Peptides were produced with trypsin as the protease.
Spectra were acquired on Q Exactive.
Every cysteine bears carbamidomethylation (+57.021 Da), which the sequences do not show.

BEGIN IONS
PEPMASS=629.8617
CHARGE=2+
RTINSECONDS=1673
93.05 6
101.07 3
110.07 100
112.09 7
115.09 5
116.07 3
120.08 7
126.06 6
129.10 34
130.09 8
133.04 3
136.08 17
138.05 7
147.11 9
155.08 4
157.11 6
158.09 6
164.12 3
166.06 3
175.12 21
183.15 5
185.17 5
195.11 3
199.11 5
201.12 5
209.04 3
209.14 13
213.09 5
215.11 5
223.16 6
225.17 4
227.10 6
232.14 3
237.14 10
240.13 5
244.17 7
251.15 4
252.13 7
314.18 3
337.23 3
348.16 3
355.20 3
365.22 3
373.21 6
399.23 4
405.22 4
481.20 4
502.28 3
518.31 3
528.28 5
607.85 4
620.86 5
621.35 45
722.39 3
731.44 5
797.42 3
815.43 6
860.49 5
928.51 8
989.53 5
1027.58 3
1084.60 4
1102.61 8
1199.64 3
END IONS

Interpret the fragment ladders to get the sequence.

Precursor m/z = 629.8617, charge = 2+, neutral mass = 1257.709 Da.

The y ions, taken from the C-terminus, build up from water plus a proton (19.018):
y1 175.12: +156.10 = R
y2 232.14: +57.02 = G
y ion 731.44: +499.30 = a stretch that the mass alone does not identify
y ion 860.49: +129.05 = E
y ion 989.53: +129.04 = E
y ion 1102.61: +113.08 = L/I
From: last y ion; to: whole peptide (MH+); difference: 156.11 = R

b ladder as read from the N-terminus, with a proton (1.007) as the base:
b ion 528.28: +527.27 = a stretch that the mass alone does not identify
b ion 815.43: +287.15 = maybe M + R; order not shown
b ion 928.51: +113.08 = L/I
b ion 1027.58: +99.07 = V
b ion 1084.60: +57.02 = G
Last b -> MH+ - H2O (whole peptide): 156.11 = R

Together the steps give RLEE{287.15}LVGR, with each open stretch written as its mass. Mass does not tell L from I, so L stands for either.

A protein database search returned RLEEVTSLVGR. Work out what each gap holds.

VTS accounts for the 287.15 gap (calc. 287.148).
Whole peptide: calculated 1257.704 Da, measured 1257.709.

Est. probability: 0.99
Explained peaks: [(175.12, "y1"), (232.14, "y2"), (731.44, "y7"), (860.49, "y8"), (989.53, "y9"), (1102.61, "y10"), (528.28, "b4"), (314.18, "b5++"), (815.43, "b7"), (928.51, "b8"), (1027.58, "b9"), (1084.60, "b10"), (157.11, "y1-H2O"), (158.09, "y1-NH3"), (215.11, "y2-NH3"), (797.42, "b7-H2O"), (620.86, "parent-H2O++"), (621.35, "parent-NH3++"), (112.09, "imm R-NH3")]